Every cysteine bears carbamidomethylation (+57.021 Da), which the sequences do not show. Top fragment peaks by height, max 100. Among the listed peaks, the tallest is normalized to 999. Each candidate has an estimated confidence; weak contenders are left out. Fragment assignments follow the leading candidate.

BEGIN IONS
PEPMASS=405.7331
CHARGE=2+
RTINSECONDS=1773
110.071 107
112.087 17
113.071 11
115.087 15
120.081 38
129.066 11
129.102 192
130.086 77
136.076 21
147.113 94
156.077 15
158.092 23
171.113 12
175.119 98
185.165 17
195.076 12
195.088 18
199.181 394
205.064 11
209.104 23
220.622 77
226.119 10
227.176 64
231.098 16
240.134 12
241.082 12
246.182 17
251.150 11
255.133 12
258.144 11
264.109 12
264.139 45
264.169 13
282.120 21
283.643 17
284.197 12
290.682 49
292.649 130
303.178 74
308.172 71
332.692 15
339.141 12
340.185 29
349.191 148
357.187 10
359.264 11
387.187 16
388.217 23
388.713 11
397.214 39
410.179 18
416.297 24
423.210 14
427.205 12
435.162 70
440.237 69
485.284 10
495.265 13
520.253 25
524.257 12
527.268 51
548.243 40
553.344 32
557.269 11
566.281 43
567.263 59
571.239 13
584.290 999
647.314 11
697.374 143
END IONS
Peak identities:
y1 +R: 175.12
y3 +GA: 303.18
y4 +H: 440.24
y4^2+: 220.62
y5 +S: 527.27
y5^2+: 264.14
y6 +G: 584.29
y6^2+: 292.65
y7 +I: 697.37
y7^2+: 349.19
b2 +LI: 227.18
b3 +G: 284.20
y1-NH3: 158.09
y4-NH3: 423.21
y5-H2O^2+: 255.13
y6-H2O: 566.28
y6-NH3: 567.26
y6-H2O^2+: 283.64
y7-H2O^2+: 340.19
a2: 199.18
internal GA: 129.07
internal IG: 171.11
internal HG: 195.09
internal IGS-H2O: 240.13
internal IGS: 258.14
internal GSH-H2O: 264.11
internal GSH: 282.12
internal GSHG: 339.14
immonium H: 110.07
immonium R-NH3: 112.09
Leading candidate: LIGSHGAR
Probability correct: 99%
Mods: none
Mass error: +1.1 ppm
Explained intensity: 71%
Bonds covered: 6 of 7
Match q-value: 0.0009
Observed mass: 809.452 Da

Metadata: The protease used was trypsin. Mass spectrometer Orbitrap Exploris 480, fragmentation HCD.